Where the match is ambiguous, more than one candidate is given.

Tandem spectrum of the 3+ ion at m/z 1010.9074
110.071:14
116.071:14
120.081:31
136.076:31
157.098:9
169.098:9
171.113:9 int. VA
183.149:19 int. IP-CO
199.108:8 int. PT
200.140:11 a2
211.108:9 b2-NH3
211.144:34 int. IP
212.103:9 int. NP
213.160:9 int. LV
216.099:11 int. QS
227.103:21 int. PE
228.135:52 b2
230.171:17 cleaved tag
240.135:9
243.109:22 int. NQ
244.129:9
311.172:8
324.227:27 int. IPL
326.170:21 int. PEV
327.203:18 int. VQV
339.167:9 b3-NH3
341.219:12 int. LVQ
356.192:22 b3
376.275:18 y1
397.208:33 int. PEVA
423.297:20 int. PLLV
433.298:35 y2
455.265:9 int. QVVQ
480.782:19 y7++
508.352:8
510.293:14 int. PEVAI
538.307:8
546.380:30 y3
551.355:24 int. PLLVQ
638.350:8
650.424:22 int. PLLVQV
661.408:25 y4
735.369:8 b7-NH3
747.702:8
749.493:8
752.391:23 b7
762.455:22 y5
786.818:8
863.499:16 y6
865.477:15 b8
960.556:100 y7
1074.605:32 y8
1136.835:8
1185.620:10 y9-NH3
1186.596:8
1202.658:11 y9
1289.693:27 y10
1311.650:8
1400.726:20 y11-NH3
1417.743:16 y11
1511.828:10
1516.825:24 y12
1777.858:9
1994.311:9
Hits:
* LNQPEVAIPLLVQVVQSQNPTTDLGK[TMT6plex] (confident)
Mods: a TMT 6/10/11-plex tag on K26
Intensity explained: 80%
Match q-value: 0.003

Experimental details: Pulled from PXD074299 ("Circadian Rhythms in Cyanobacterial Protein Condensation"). Species of origin: Synechococcus elongatus PCC 7942 = FACHB-805. The study asks how the circadian clock controls glycogen metabolism in the cyanobacterium Synechococcus elongatus PCC 7942, focusing on rhythmic condensation of glycogen synthase GlgA. Cells collected at dawn and dusk were separated into insoluble pellet and soluble supernatant fractions, and their proteomes were compared by TMT-labelled quantitative proteomics. Sample details: strain: PCC 7942; time: dawn; extract: insoluble pellet fraction. The protein sample was treated with trypsin for digestion. Run on Orbitrap Fusion Lumos, fragmented with HCD.